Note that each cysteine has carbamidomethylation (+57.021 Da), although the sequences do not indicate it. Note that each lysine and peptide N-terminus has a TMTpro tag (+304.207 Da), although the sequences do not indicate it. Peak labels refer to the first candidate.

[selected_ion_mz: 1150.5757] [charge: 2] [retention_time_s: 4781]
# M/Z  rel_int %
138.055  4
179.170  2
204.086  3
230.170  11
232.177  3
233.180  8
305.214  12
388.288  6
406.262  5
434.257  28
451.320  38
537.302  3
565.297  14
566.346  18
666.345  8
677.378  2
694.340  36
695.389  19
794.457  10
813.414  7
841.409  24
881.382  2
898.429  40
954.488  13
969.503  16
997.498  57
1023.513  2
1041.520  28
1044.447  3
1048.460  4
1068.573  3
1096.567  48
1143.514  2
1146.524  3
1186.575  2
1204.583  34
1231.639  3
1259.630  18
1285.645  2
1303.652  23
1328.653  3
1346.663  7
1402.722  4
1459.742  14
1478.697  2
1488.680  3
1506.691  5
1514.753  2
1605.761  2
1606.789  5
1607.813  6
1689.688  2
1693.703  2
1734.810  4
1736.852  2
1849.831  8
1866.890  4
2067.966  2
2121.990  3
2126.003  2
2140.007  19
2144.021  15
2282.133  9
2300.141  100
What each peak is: 451.320 (y(1) +K), 566.346 (y(2) +D), 695.389 (y(3) +E), 794.457 (y(4) +V), 954.488 (y(5) +C), 1041.520 (y(6) +S), 1204.583 (y(7) +Y), 1303.652 (y(8) +V), 1402.722 (y(9) +V), 1459.742 (y(10) +G), 1866.890 (y(13) +MEF), 434.257 (b(1) +E), 565.297 (b(2) +M), 694.340 (b(3) +E), 841.409 (b(4) +F), 898.429 (b(5) +G), 997.498 (b(6) +V), 1096.567 (b(7) +V), 1259.630 (b(8) +Y), 1346.663 (b(9) +S), 1506.691 (b(10) +C), 1605.761 (b(11) +V), 1734.810 (b(12) +E), 1849.831 (b(13) +D), 677.378 (y(3)-H2O), 1023.513 (y(6)-H2O), 1186.575 (y(7)-H2O), 1285.645 (y(8)-H2O), 1328.653 (b(9)-H2O), 1488.680 (b(10)-H2O), 406.262 (a(1)), 537.302 (a(2)), 666.345 (a(3)), 813.414 (a(4)), 969.503 (a(6)), 1068.573 (a(7)), 1231.639 (a(8)), 1478.697 (a(10)), 2300.141 (p), 305.214 (cleaved tag)
Peptide matches:
1) EMEFGVVYSCVEDK	99%
Mods: only the fixed ones
Theoretical neutral mass: 2299.1362 Da
Bonds covered: 13 of 13
Protein: Inositol monophosphatase 1 (Impa1, P97697)
Protein positions: 116-129
Species: Rattus norvegicus
Measured neutral mass: 2299.137 Da

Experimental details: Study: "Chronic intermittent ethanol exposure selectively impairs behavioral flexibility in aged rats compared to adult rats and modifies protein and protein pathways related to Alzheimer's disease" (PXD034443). The specimen is from Rattus norvegicus. For digestion, trypsin was used. Acquired on Q Exactive HF.